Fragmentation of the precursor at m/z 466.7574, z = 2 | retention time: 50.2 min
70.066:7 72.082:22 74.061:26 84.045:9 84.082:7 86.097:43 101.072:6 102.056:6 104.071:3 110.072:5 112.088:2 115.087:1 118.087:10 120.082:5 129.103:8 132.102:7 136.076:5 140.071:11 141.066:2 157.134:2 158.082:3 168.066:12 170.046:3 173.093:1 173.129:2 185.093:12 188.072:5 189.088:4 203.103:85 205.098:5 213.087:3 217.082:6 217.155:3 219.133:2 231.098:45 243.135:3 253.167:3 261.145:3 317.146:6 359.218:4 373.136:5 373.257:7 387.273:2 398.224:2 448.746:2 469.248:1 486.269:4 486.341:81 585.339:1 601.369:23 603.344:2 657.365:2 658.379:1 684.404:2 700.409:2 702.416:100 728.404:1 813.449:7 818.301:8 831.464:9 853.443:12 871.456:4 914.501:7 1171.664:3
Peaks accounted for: 118.087 = y1, 217.155 = y2, 373.257 = y3, 486.341 = y4, 601.369 = y5, 702.416 = y6, 831.464 = y7, 231.098 = b2, 684.404 = y6-H2O, 813.449 = y7-H2O, 213.087 = b2-H2O, 74.061 = a1, 203.103 = a2, 189.088 = int TD-CO, 217.082 = int TD, 486.269 = int TDLR, 72.082 = immonium V, 84.045 = immonium E-H2O, 86.097 = immonium L/I, 102.056 = immonium E, 112.088 = immonium R-NH3
Proposed sequence: TETDLRVV
Confidence: almost certain, 99%
Could also be: none
Modifications: none
Formula: C39H69N11O15
Precursor error: +3.0 ppm
Backbone bonds with an ion: 7 of 7
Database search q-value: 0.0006
Protein: Cyclin-L2 (CCNL2, Q96S94)
Species: Homo sapiens
Neutral mass: 931.500 Da

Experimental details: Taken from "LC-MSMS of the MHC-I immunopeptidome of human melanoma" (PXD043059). The biological material was derived from Homo sapiens. Experimental condition: extract: MHC class I immunoprecipitated peptides. Take into account that no protease digestion was applied to these peptides. These spectra were measured on orbitrap.